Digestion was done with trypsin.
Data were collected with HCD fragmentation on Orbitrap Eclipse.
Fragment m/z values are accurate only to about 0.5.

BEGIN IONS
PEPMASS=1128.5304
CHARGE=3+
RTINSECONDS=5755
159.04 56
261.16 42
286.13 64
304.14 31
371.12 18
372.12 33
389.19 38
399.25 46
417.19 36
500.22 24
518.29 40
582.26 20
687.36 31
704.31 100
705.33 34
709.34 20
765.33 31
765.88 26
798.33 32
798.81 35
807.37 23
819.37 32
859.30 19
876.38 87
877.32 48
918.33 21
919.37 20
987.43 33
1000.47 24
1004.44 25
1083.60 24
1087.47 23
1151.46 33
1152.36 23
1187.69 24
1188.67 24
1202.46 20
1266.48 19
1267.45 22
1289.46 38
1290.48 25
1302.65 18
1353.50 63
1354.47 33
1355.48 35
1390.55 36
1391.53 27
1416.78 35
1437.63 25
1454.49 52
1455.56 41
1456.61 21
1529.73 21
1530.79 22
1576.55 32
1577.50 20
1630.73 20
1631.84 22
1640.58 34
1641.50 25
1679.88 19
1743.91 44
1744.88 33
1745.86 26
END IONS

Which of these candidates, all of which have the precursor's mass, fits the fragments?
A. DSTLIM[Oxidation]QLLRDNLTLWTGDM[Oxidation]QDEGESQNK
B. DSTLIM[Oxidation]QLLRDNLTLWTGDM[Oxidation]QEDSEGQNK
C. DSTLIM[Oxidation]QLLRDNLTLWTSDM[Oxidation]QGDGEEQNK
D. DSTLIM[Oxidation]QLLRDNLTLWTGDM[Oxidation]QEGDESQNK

C = DSTLIM[Oxidation]QLLRDNLTLWTSDM[Oxidation]QGDGEEQNK.

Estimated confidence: 99%
Identified fragments: {"704.31": "y(6)", "876.38": "y(8)", "286.13": "b(3)-H2O", "1353.50": "y(12)", "159.04": "immonium W", "1454.49": "y(13)", "1743.91": "b(15)", "261.16": "y(2)", "1455.56": "y(13) isotope", "518.29": "y(4)", "389.19": "y(3)", "417.19": "b(4)", "1416.78": "b(12)", "1640.58": "y(14)", "705.33": "y(6) isotope", "1354.47": "y(12) isotope", "1744.88": "b(15) isotope", "1151.46": "y(10)", "987.43": "y(9)-NH3", "819.37": "y(7)", "304.14": "b(3)", "765.33": "b(13)++", "1004.44": "y(9)", "1641.50": "y(14) isotope", "1187.69": "b(10)", "500.22": "y(4)-H2O", "807.37": "b(14)-NH3++ or b(14)-H2O++", "1152.36": "y(10) isotope", "1631.84": "b(14) isotope", "1530.79": "b(13) isotope", "1529.73": "b(13)", "918.33": "b(8)", "709.34": "b(12)++", "1630.73": "b(14)", "859.30": "y(8)-NH3", "1266.48": "y(11)", "1302.65": "b(11)", "371.12": "y(3)-H2O"}